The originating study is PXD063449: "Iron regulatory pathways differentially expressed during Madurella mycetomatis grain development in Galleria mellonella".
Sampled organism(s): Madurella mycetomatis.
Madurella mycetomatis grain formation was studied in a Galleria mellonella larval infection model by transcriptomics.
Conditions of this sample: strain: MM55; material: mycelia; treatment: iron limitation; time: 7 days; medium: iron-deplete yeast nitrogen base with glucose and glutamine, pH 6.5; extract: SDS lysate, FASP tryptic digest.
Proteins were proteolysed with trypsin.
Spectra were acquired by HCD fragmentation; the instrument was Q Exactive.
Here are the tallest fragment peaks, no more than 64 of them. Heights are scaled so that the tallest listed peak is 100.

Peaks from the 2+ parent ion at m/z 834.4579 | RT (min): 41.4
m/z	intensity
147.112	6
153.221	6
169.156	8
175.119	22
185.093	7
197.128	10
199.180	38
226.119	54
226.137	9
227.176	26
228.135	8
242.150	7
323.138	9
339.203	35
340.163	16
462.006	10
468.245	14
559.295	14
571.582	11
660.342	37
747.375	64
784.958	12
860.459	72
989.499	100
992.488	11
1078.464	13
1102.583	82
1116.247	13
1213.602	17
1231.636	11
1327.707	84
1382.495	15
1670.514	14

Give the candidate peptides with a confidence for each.
#1 ILNPQLELSTQQQR [high]

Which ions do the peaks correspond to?
| m/z | ion |
|---|---|
| 175.119 | y1 |
| 559.295 | y4 |
| 660.342 | y5 |
| 747.375 | y6 |
| 860.459 | y7 |
| 989.499 | y8 |
| 1102.583 | y9 |
| 1327.707 | y11 |
| 227.176 | b2 |
| 199.180 | a2 |
| 226.119 | int. PQ |
| 228.135 | int. LN |
| 242.150 | int. QL |
| 339.203 | int. PQL |
| 340.163 | int. NPQ |
| 468.245 | int. PQLE |

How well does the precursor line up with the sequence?
We calculate m/z 834.4574, so the error is +0.6 ppm.

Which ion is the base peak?
m/z 989.499 is due to y8, that is, the last 8 residues (ELSTQQQR), charge 1+.

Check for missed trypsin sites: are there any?
Missed sites: 0.

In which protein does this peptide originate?
Mitochondrial fission process protein 1 (MMYC01_204930, A0A175W0K8), residues 153 to 166.